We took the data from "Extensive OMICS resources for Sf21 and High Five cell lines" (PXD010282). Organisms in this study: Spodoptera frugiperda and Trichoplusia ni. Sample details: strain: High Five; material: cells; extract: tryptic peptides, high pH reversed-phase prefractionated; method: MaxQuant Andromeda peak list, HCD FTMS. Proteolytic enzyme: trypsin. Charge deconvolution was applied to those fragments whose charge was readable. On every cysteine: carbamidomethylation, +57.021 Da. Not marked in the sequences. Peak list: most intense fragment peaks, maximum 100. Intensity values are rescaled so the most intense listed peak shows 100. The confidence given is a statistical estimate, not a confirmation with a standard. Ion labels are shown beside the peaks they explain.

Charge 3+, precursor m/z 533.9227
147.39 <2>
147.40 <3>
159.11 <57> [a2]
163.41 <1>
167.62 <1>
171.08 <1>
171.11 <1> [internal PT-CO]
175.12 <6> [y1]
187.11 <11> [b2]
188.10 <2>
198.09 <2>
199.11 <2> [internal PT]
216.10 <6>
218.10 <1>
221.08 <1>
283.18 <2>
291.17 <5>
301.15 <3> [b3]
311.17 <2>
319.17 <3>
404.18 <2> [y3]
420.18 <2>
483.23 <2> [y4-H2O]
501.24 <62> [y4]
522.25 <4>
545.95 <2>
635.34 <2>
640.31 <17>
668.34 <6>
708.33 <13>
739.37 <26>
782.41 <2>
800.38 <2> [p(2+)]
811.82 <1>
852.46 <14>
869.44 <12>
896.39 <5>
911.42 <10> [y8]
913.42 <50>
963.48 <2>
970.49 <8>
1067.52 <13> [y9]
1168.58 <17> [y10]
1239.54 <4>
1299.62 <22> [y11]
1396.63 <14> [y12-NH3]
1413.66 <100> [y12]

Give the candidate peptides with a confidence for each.
SVNMTRPPTDPNDR [99%]

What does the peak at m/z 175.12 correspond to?
m/z 175.12 = y1; the last residue (R), charge 1+.

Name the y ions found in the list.
y1, y3, y4, y8, y9, y10, y11 and y12.